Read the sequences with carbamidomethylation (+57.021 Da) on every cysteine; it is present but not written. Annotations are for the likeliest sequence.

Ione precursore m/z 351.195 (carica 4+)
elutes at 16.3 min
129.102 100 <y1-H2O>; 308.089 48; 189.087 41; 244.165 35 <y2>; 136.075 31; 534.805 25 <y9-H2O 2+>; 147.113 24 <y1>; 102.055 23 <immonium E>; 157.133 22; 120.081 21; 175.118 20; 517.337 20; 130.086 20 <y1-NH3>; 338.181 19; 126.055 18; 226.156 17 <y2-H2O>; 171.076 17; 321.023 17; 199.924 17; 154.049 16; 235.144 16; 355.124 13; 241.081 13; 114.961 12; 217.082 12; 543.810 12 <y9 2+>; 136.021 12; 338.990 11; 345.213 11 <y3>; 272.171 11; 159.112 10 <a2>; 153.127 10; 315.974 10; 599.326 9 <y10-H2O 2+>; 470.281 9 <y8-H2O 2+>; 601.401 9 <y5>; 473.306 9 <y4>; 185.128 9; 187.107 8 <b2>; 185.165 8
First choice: VSEEENLKKTPK
Match probability: 0.99
Modifications: none
Bond coverage: 7 of 11
Protein match: RRP15-like protein (RRP15, Q9Y3B9)
Observed mass: 1400.751 Da

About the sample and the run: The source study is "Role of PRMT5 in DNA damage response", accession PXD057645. Organism(s): Homo sapiens. The proteins were cleaved with trypsin. Measured on Orbitrap Exploris 240 (HCD).